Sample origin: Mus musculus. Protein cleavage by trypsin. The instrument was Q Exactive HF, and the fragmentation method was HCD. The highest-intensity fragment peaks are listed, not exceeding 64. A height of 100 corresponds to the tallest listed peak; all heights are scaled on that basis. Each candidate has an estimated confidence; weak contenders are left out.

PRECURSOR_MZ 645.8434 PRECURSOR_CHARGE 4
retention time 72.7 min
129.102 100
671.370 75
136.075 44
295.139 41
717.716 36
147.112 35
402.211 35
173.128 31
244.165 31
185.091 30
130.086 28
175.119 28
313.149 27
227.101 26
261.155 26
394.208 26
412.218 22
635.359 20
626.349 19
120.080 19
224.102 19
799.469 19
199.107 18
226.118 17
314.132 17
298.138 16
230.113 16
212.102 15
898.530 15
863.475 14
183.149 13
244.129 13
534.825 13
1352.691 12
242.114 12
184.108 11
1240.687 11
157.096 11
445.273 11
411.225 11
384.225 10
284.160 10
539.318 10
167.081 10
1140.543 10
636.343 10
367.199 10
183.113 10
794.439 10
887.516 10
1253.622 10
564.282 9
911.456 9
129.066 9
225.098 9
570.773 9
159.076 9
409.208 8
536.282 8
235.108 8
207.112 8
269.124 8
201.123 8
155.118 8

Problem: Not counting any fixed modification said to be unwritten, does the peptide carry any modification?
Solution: No modifications to list.

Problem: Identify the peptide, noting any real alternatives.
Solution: AGTTVPESIHSFIGDGLVKPEALNK (almost certain)

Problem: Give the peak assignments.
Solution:
mz,ion
129.102,y1-H2O+
671.370,y6+
717.716,y20+++
147.112,y1+
130.086,y1-NH3+
313.149,b4-H2O+
261.155,y2+
412.218,b5-H2O+
120.080,imm F
799.469,y7+
314.132,internal PES
298.138,internal PEA
230.113,b3+
212.102,b3-H2O+
898.530,y8+
244.129,y2-NH3+
534.825,y10++
1240.687,y12+
445.273,y4+
411.225,internal PEAL
794.439,y15++
129.066,b2+

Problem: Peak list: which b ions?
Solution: b2 and b3.

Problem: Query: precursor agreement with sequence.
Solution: The m/z should be 645.8472 in theory, so the error is -5.8 ppm.